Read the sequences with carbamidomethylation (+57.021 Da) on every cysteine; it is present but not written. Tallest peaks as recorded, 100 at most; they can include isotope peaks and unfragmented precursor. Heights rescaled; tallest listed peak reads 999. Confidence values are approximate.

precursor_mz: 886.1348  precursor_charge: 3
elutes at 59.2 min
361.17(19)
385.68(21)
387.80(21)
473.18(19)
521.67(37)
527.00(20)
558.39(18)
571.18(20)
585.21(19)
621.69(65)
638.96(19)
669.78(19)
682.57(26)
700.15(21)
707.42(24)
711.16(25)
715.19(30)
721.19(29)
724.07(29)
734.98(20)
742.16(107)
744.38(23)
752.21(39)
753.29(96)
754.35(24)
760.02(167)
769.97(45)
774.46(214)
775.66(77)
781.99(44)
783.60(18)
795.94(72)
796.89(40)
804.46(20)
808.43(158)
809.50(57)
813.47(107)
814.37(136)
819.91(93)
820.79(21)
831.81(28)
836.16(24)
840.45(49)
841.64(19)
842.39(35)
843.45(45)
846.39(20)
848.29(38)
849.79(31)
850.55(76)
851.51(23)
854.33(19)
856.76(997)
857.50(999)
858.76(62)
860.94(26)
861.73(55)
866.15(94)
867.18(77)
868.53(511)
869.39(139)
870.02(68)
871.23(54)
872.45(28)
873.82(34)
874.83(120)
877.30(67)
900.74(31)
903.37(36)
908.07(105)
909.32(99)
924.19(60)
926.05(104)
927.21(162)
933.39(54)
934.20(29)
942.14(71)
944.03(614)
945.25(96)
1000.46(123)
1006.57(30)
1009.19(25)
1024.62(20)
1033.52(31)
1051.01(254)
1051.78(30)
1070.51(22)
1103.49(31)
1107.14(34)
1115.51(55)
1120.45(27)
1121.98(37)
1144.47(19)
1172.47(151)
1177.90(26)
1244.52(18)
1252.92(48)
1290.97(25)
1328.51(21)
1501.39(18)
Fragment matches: 774.46 y7; 760.02 y15++; 808.43 y16++ +P; 856.76 y17++ +P; 944.03 y19++ +SS; 1000.46 y20++ +L; 1051.01 y21++ +T; 1172.47 y23++ +NQ; 942.14 b19++; 753.29 b7-NH3; 840.45 b8-NH3; 754.35 b7-NH3 13C; 775.66 y7 13C; 841.64 b8-NH3 13C
Candidate sequences:
* SLINQTLSSPPPPHGDLGAPQNPNAK[+6.0201] (near certain, 98%)
Mods: a heavy SILAC label on K26
Chemical formula: C109[13C]6H184N34O38
Calculated monoisotopic mass: 2655.3712 Da
Precursor error: +4.3 ppm
Share of listed intensity explained: 36%
Backbone bonds with an ion: 8 of 25
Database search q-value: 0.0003
Protein's organism: Mus musculus
Order taken from the database: S1-I3, N4-Q5, P12-A19, P20-K26

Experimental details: The origin of the sample is Mus musculus. Experimental condition: strain: TtT/GF; material: cultured cells; silac mix: vehicle (light) and SB431542 TGFβ receptor I inhibitor (heavy); fraction: fraction 14. Protease: trypsin. Spectra from LTQ Orbitrap. MS2 resolution: low (0.5 m/z tolerance).